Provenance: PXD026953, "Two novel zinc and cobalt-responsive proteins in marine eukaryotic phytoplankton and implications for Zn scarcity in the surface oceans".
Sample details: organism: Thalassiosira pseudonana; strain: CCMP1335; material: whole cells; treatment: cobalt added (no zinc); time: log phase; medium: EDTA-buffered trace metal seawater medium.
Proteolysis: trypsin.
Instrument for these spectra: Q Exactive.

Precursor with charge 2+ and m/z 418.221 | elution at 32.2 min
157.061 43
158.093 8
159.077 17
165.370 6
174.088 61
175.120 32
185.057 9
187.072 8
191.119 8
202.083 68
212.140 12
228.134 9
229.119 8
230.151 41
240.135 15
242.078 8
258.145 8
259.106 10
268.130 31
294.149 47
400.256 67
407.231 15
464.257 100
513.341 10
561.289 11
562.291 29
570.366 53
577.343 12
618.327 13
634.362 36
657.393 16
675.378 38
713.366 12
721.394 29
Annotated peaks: 294.15 = y2, 407.23 = y3, 464.26 = y4, 577.34 = y5, 634.36 = y6, 721.39 = y7, 202.08 = b2, 259.11 = b3, 230.15 = y2-CH4SO, 400.26 = y4-CH4SO, 513.34 = y5-CH4SO, 570.37 = y6-CH4SO, 657.39 = y7-CH4SO, 185.06 = b2-NH3, 242.08 = b3-NH3, 174.09 = a2, 228.13 = internal GLG, 240.14 = internal SGL-H2O, 258.15 = internal SGL
Best hit: NSGLGLM(+15.99)K
Probability: 0.99
Chemical formula: C34H62N10O12S; Cleavages seen: 6 of 7; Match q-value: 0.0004; Protein: Thioredoxin domain-containing protein (THAPSDRAFT_24932, B8CCU1); Location: 196-203; Precursor neutral mass: 834.427 Da; Residues the ladder does not order: M7-K8